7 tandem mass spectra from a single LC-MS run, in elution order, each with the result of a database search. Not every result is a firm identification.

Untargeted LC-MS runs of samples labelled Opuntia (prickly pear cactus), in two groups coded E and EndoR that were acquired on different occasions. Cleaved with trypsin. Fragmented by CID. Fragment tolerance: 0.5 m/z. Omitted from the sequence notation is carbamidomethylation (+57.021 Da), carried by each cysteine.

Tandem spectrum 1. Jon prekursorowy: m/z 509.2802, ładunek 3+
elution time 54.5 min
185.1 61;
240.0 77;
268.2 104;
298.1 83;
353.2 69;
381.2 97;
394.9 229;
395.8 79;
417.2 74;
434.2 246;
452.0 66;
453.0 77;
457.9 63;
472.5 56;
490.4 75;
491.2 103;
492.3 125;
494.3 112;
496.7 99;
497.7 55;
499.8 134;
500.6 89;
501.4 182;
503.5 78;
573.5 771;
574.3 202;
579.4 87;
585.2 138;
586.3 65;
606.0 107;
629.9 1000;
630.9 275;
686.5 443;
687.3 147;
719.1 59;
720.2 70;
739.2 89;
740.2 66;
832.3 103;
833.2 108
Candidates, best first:
  GPILLEDYHLVEK, 95%
PTMs: none; Elemental formula: C71H112N16O21; Share of listed intensity explained: 48%; Bond coverage: 6 of 12; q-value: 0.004; Measured neutral mass: 1524.819 Da; Order not fixed by the main ion series: E6-D7, Y8-K13
Annotated peaks: {"y6^2": 394.9, "y9^2": 573.5, "y10^2": 629.9, "y11^2": 686.5, "y12^3": 490.4, "b3": 268.2, "b4": 381.2, "b5": 494.3, "a3": 240.0, "p-18^3": 503.5}

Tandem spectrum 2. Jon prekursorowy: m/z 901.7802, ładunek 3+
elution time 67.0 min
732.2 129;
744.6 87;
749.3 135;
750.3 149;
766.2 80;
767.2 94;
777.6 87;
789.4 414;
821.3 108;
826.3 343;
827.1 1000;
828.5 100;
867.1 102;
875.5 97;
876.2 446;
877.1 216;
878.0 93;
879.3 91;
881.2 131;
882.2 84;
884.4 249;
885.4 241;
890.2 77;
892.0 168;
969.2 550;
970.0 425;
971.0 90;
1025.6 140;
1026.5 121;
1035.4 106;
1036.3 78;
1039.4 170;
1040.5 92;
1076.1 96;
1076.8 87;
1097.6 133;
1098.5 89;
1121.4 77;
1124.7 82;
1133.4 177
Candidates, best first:
  MSGYNTLWVPGMDHAGIATQVVVEK, 90%
PTMs: none; Elemental formula: C120H187N31O36S2; Share of listed intensity explained: 28%; Bond coverage: 4 of 24; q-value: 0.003; Measured neutral mass: 2702.319 Da; Order not fixed by the main ion series: M1-N5, T6-L7, P10-K25
Annotated peaks: {"y16^2": 826.3, "y17^2": 876.2, "y18^2": 969.2, "y20^2": 1076.1, "b7": 767.2, "y11-17": 1097.6, "b7-18 or y14^2": 749.3, "y19^2 or y10-18": 1025.6, "y11-17 M+1": 1098.5}

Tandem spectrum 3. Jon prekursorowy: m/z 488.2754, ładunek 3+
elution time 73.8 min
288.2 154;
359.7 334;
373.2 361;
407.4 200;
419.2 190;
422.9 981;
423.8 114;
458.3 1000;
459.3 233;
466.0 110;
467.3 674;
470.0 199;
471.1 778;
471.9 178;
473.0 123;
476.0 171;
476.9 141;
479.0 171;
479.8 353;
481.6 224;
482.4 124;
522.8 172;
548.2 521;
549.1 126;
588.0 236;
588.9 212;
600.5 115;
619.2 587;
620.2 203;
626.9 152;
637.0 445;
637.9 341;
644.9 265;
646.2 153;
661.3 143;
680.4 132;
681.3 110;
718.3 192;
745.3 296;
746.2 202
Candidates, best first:
  IQAAVYVVAEMIR, 95%
PTMs: none; Elemental formula: C66H111N17O18S; Share of listed intensity explained: 48%; Bond coverage: 7 of 12; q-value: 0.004; Measured neutral mass: 1461.804 Da; Order not fixed by the main ion series: I1-Y6
Annotated peaks: {"y2": 288.2, "y3": 419.2, "y4": 548.2, "y5": 619.2, "y6": 718.3, "y6^2": 359.7, "b6": 646.2, "b7": 745.3, "b7^2": 373.2, "b8^2": 422.9, "b9^2": 458.3, "b10^2": 522.8, "b12^2": 644.9, "y4 M+1": 549.1, "y5 M+1": 620.2}

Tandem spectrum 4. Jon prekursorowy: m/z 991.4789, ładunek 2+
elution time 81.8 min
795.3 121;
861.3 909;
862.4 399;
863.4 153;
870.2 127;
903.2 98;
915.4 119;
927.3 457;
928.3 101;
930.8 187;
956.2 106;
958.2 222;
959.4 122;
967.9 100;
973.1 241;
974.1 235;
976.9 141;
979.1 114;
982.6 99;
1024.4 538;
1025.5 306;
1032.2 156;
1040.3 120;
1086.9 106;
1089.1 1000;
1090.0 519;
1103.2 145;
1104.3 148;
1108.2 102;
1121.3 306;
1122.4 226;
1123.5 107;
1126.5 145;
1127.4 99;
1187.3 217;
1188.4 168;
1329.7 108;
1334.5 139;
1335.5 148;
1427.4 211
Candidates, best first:
  DQIGSFFYYPSLNFQR, 75%
Measured neutral mass: 1980.943 Da
Annotated peaks: {"y7": 861.3, "y8": 1024.4, "y9": 1187.3, "y10": 1334.5, "b7": 795.3, "b8": 958.2, "b9": 1121.3, "b9-17": 1104.3, "p-18^2": 982.6, "y7 M+1": 862.4, "y8 M+1": 1025.5, "b9 M+1": 1122.4, "y9 M+1": 1188.4}

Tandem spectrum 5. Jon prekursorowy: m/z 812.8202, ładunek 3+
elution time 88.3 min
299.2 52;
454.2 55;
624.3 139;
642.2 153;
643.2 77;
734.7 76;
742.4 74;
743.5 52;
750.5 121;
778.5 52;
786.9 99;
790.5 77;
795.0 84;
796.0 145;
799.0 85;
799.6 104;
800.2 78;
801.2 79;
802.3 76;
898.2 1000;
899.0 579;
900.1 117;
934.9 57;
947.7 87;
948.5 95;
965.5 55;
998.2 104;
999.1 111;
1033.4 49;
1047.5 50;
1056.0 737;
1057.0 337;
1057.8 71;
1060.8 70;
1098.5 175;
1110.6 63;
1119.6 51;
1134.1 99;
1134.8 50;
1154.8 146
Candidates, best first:
  GLGVDTVPVLIGPVSYLLLSKPAK, 90%
PTMs: none; Elemental formula: C115H194N26O31; Share of listed intensity explained: 42%; Bond coverage: 7 of 23; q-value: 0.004; Measured neutral mass: 2435.439 Da; Order not fixed by the main ion series: G1-L2, G3-V4, P8-V9, L10-V14, S15-K24
Annotated peaks: {"y10": 1119.6, "y15^2": 800.2, "y17^2": 898.2, "y18^2": 947.7, "y19^2": 998.2, "y20^2": 1056.0, "y22^2": 1134.1, "b7": 642.2, "b7-18": 624.3}

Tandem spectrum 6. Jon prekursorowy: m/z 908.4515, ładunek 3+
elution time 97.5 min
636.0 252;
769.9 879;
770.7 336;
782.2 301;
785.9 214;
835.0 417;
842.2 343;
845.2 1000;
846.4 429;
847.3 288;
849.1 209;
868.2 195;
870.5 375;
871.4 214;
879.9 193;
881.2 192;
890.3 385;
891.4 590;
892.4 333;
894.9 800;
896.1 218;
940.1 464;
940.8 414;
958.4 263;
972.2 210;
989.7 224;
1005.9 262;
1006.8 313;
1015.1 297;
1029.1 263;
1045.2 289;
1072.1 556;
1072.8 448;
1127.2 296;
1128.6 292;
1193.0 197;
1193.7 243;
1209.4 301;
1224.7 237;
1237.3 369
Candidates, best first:
  FQELVEVPWEGATTVAALFEQACK, 90%
PTMs: only the fixed ones; Elemental formula: C124H187N29O38S; Share of listed intensity explained: 35%; Bond coverage: 8 of 23; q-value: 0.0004; Measured neutral mass: 2722.333 Da; Order not fixed by the main ion series: F1-Q2, E3-E6, W9-T13, T14-A16, A17-L18, F19-A22, C23-K24
Annotated peaks: {"y6": 782.2, "y11": 1237.3, "y16^2": 891.4, "y17^2": 940.1, "y18^2": 989.7, "y22^2": 1224.7, "b7": 845.2, "b16^2": 879.9, "b22^2": 1209.4, "b15-18^2": 835.0, "b16-18^2": 870.5, "b7 M+1": 846.4}

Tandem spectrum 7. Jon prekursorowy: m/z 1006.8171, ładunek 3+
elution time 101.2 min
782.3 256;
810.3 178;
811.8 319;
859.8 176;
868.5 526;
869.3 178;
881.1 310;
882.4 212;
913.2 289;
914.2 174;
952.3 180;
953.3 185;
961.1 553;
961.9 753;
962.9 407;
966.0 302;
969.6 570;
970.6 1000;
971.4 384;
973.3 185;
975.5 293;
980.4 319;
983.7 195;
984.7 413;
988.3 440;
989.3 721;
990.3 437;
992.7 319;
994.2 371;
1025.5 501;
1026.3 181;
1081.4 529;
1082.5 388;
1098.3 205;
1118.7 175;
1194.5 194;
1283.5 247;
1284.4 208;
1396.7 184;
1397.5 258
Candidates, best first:
  IEDAIDQAIQWLDANQLAEVDEFEDK, 90%
PTMs: none; Elemental formula: C132H200N32O49; Share of listed intensity explained: 38%; Bond coverage: 8 of 25; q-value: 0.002; Measured neutral mass: 3017.429 Da; Order not fixed by the main ion series: I1-I9, D13-Q16, A18-E19, D21-K26
Annotated peaks: {"y6": 782.3, "y7": 881.1, "y9": 1081.4, "y10": 1194.5, "y14^2": 811.8, "y15^2": 868.5, "y16^2": 961.9, "y17^2": 1025.5, "b11": 1283.5, "b12": 1396.7, "b16^2": 913.2, "b17^2 or b9": 969.6, "y9 M+1": 1082.5, "b11 M+1": 1284.4}